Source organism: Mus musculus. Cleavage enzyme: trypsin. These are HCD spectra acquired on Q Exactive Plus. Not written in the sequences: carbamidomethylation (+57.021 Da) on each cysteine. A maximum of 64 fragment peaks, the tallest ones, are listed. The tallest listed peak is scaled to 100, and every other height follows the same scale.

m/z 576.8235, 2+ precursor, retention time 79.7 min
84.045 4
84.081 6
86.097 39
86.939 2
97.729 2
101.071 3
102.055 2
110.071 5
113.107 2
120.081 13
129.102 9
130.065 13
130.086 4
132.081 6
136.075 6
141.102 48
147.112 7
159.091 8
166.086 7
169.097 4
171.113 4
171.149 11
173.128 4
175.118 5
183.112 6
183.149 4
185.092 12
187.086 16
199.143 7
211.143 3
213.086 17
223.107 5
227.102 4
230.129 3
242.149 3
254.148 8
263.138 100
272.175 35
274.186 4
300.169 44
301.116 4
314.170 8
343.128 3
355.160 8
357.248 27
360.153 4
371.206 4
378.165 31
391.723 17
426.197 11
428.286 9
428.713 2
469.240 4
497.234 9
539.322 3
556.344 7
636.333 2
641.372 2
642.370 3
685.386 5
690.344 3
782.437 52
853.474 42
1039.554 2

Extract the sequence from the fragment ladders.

With m/z 576.8235 and charge 2+, the precursor has a neutral mass of 1151.632 Da.

We read the y series from the C-terminus, starting from water plus a proton (19.018):
y1 147.112: +128.094 = K
y3 357.248: +210.136 = a gap that fits L/I + P (order open)
y4 428.286: +71.038 = A
y5 556.344: +128.058 = Q
y6 685.386: +129.042 = E
y7 782.437: +97.051 = P
y8 853.474: +71.037 = A
y9 1039.554: +186.080 = W
What is left from the last y ion to MH+: 113.09 = L/I

From the N-terminus, the b series, with one proton (1.007) as its origin:
b2 300.169: +299.162 = a gap that fits L/I + W (order open)
b3 371.206: +71.037 = A

These steps get as far as LWAPEQA<gap 210.136>K, leaving the gaps open. L = Leu or Ile.

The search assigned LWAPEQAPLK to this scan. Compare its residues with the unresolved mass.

Gap 210.136 -> PL (210.137)
Peptide mass: 1151.634 Da (calculated).

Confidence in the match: 99%
Peak annotations:
84.05  imm E-H2O
84.08  imm K-NH3
86.10  imm L/I
101.07  imm Q
102.06  imm E
129.10  y1-H2O
130.09  y1-NH3
141.10  int AP-CO
147.11  y1
159.09  imm W
169.10  int AP
183.15  int PL-CO
211.14  int PL
227.10  int PE
272.18  a2
300.17  b2
355.16  int PEQ
357.25  y3
371.21  b3
391.72  y7++
426.20  int APEQ
428.29  y4
539.32  y5-NH3
556.34  y5
636.33  int PEQAPL
685.39  y6
782.44  y7
853.47  y8
1039.55  y9